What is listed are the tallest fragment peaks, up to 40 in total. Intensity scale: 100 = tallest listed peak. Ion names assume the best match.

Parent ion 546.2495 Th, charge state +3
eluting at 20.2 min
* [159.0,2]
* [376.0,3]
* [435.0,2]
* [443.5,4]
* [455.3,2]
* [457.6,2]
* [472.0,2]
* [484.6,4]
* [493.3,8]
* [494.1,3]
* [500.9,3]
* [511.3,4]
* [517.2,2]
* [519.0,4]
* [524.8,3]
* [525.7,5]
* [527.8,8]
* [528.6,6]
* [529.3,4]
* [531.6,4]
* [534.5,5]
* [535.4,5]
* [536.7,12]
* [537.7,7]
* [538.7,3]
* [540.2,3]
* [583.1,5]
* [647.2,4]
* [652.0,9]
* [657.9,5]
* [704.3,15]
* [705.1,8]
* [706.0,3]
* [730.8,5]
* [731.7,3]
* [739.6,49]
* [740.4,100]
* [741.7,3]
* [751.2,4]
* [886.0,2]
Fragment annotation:
159.0  b2
443.5  b9(2+)
472.0  b5
493.3  b10(2+)
534.5  y9(2+)
583.1  y10(2+)
647.2  y11(2+)
652.0  y5
704.3  y12(2+)
739.6  y13(2+)
751.2  y6
Putative peptide: SAANKPGMEVDNEM(ox)K
Estimated confidence: 99%
Modified residues: oxidation on M14 | Precursor mass error: +2.1 ppm | Bond coverage: 7 of 14 | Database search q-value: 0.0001 | Precursor neutral mass: 1635.727 Da | Residues whose order the peaks leave open: S1-A2, G7-E9, D11-K15

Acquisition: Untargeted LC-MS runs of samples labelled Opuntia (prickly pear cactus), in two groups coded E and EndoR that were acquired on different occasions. Protease used: trypsin. Which fragmentation method? CID. MS2 resolution: low (0.5 m/z tolerance).